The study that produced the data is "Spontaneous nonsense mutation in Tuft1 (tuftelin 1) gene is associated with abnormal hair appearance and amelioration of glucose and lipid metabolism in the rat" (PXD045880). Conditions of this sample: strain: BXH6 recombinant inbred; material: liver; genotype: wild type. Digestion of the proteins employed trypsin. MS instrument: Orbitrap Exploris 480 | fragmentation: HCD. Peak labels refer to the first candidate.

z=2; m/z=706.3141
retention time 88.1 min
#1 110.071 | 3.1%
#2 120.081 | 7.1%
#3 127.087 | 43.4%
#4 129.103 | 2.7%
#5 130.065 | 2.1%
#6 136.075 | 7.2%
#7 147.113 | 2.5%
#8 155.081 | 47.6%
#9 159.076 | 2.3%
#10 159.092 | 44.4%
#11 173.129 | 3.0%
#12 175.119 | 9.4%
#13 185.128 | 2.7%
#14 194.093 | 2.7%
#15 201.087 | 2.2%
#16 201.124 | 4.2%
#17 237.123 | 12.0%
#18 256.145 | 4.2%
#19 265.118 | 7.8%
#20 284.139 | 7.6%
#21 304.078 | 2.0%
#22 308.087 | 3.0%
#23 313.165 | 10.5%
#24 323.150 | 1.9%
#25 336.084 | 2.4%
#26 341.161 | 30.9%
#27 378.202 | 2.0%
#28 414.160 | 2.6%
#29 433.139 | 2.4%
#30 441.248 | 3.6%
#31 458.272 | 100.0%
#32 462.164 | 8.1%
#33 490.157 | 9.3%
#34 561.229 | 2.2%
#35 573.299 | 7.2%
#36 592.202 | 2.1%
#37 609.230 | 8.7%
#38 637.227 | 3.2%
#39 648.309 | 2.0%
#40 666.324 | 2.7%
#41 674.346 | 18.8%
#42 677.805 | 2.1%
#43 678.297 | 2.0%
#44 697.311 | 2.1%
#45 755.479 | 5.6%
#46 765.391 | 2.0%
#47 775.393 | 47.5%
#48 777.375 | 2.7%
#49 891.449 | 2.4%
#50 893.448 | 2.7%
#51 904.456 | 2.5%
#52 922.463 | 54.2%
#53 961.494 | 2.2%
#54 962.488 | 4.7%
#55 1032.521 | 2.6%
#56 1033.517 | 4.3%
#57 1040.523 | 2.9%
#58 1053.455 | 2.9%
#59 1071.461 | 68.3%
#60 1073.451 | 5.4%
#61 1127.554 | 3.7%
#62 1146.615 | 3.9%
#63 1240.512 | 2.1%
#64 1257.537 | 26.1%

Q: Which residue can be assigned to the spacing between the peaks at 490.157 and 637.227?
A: With a residue mass of 147.068, phenylalanine (F) matches the gap of 147.070.

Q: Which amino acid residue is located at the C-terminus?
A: Arginine (R).

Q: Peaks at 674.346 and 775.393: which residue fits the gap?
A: Gap: 101.047 | Match: threonine (T) | Residue mass: 101.048

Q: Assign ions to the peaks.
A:
| m/z | ion |
|---|---|
| 120.081 | Imm-F |
| 127.087 | a2 |
| 155.081 | b2 |
| 159.092 | Imm-W |
| 175.119 | y1 |
| 256.145 | PW-CO internal |
| 284.139 | PW internal |
| 308.087 | WC[+45.9877]-CO internal |
| 313.165 | a3 |
| 323.150 | b3-H2O |
| 336.084 | WC[+45.9877] internal |
| 341.161 | b3 |
| 433.139 | PWC[+45.9877] internal |
| 441.248 | y4-NH3 |
| 458.272 | y4 |
| 462.164 | a4 |
| 490.157 | b4 |
| 573.299 | y5 |
| 609.230 | a5 |
| 637.227 | b5 |
| 674.346 | y6 |
| 677.805 | y11++ |
| 697.311 | precursor-H2O++ |
| 775.393 | y7 |
| 904.456 | y8-H2O |
| 922.463 | y8 |
| 1053.455 | y9-H2O |
| 1071.461 | y9 |
| 1240.512 | y10-NH3 |
| 1257.537 | y10 |

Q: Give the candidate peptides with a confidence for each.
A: GPWC[+45.9877]FTTDPSVR (99%)

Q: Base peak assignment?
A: The ion y4 accounts for m/z 458.272: the last 4 residues (PSVR), charge 1+.